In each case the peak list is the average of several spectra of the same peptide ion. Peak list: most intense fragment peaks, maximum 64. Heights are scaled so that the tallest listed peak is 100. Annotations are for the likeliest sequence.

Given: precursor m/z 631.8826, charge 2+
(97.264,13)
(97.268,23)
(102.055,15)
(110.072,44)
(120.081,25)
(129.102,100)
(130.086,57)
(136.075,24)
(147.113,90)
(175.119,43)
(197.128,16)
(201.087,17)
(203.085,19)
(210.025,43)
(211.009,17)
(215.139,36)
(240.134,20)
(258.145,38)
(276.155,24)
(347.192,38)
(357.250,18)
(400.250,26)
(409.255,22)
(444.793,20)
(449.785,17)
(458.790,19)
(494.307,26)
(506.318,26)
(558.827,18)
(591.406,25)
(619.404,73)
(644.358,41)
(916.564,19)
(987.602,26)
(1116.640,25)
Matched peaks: 129.102 y1-H2O | 147.113 y1 | 619.404 b5 | 130.086 y1-NH3 | 110.072 imm H | 644.358 y6 | 347.192 y3 | 258.145 y2-H2O | 987.602 b9 | 494.307 b9^2+ | 506.318 b4 | 400.250 b7-H2O^2+ | 591.406 a5 | 1116.640 b10 | 276.155 y2 | 409.255 b7^2+ | 916.564 b8 | 458.790 b8^2+ | 558.827 b10^2+ | 201.087 int. AE | 449.785 b8-H2O^2+ | 102.055 imm E
Leading candidate: RVLHLPTVAEK
Match confidence: very high, 99%
Modifications: none
Formula: C57H99N17O15
Calculated mass: 1261.7507 Da
Protein match: Phosphoribosylformylglycinamidine synthase (purL, P15254)
Residues: 639-649
Protein's organism: Escherichia coli
Residues the ladder does not order: R1-H4, P6-T7

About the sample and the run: Sample from Escherichia coli. Fragmented by HCD.